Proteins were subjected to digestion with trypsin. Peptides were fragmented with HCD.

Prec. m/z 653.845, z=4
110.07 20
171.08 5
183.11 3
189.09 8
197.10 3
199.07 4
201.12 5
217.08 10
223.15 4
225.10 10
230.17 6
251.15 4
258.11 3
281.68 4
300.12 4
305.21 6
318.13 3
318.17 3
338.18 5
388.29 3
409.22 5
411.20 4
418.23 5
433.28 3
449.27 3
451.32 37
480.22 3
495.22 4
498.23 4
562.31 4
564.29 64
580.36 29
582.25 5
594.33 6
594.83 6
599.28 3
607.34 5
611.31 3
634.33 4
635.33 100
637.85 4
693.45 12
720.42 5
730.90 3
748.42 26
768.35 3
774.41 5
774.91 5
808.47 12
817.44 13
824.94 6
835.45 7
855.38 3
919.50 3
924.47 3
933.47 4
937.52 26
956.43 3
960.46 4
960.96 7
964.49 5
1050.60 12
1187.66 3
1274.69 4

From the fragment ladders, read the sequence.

The precursor, m/z 653.845 with charge state 4+, has neutral mass 2611.351 Da.

y series, C-terminal end first, starting from the mass of water plus a proton (19.018):
y1 451.32: +432.30 = K(+304.21)
y2 580.36: +129.04 = E
y3 693.45: +113.09 = L/I
y4 808.47: +115.02 = D
y5 937.52: +129.05 = E
y6 1050.60: +113.08 = L/I
y7 1187.66: +137.06 = H
y8 1274.69: +87.03 = S
Mass difference, last y ion to MH+: 1337.67 = an unresolved gap

Starting from a proton (1.007), the b series reads from the N-terminus:
b2 449.27: +448.26 = tentatively G + S, after taking off the terminal +304.21, order unknown
b3 564.29: +115.02 = D
b4 635.33: +71.04 = A
b5 748.42: +113.09 = L/I
b6 835.45: +87.03 = S
b7 964.49: +129.04 = E

Across the two ladders, b 964.49 to the complement of y 1274.69: 374.19 = an unresolved gap

Sequence with mass gaps: (448.26 Da)DALSE(374.19 Da)SHLEDLEK[TMTpro]. Any L could be I.

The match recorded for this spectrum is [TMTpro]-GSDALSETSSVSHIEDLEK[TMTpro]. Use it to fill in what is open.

[TMTpro]-GS accounts for the 448.26 gap (calc. 448.261).
TSSV accounts for the 374.19 gap (calc. 374.180).
Peptide mass: 2611.347 Da (calculated).

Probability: 0.99
Peak identities: 110.07 [imm H], 171.08 [internal TS-H2O], 183.11 [internal LS-H2O], 189.09 [internal TS], 197.10 [internal SH-CO], 199.07 [internal SE-H2O], 201.12 [internal LS], 217.08 [internal SE], 223.15 [internal HI-CO], 225.10 [internal SH], 251.15 [internal HI], 281.68 [y2-H2O^2], 300.12 [internal SET-H2O], 305.21 [intact tag], 318.13 [internal SET], 338.18 [internal SHI], 411.20 [internal SVSH], 449.27 [b2], 451.32 [y1], 495.22 [internal HIED], 564.29 [b3], 580.36 [y2], 594.33 [y7^2], 594.83 [y7^2 iso1], 607.34 [a4], 635.33 [b4], 637.85 [y8^2], 693.45 [y3], 720.42 [a5], 730.90 [y10^2], 748.42 [b5], 774.41 [y11^2], 774.91 [y11^2 iso1], 808.47 [y4], 817.44 [b6-H2O], 824.94 [y12^2], 835.45 [b6], 919.50 [y5-H2O], 937.52 [y5], 960.46 [b16^2], 960.96 [b16^2 iso1], 964.49 [b7], 1050.60 [y6], 1187.66 [y7], 1274.69 [y8]